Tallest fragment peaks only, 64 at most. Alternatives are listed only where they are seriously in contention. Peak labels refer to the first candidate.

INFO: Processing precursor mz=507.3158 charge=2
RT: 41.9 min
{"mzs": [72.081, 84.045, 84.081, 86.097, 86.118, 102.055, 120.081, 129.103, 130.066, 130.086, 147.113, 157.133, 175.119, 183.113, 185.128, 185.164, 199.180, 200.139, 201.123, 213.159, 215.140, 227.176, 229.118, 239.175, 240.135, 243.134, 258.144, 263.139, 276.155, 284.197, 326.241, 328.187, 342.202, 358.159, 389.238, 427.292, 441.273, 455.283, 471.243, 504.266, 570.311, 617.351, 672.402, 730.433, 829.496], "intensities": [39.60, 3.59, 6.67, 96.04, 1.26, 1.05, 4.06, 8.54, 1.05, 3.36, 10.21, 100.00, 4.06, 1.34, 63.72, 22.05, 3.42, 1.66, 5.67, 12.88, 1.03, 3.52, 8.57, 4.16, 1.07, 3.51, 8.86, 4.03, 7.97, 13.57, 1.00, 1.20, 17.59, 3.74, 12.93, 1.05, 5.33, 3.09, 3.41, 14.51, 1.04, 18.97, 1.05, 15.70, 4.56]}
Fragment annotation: y1 +K 147.113, y2 +E 276.155, y3 +L 389.238, y4 +D 504.266, y5 +L 617.351, y6 +L 730.433, y7 +V 829.496, b2 +AL 185.128, b3 +V 284.197, y1-H2O 129.103, y1-NH3 130.086, y2-H2O 258.144, a2 157.133, int LV-CO 185.164, int LL-CO 199.180, int LD-CO 201.123, int LV 213.159, int LE-CO 215.140, int LL 227.176, int LD 229.118, int LE 243.134, int LVL 326.241, int LLD 342.202, int DLE 358.159, int VLLD 441.273, int LLDL 455.283, int LDLE 471.243, imm. V 72.081, imm. E-H2O 84.045, imm. K-NH3 84.081, imm. L/I 86.097, imm. E 102.055
Leading candidate: ALVLLDLEK
Estimated confidence: 0.99
Competing matches: none found
Formula: C47H84N10O14
Calculated monoisotopic mass: 1012.6168 Da
Error: +0.2 ppm
Explained intensity: 95%

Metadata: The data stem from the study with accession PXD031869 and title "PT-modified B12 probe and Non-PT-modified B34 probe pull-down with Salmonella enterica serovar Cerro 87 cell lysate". This one is from Salmonella enterica subsp. enterica serovar Cerro. Conditions of this sample: strain: Cerro 87; material: cell lysate pull-down; medium: LB; treatment: PT-modified DNA probe B12 pull-down. Protein digestion was performed with trypsin. The mass spectrometer was Q Exactive.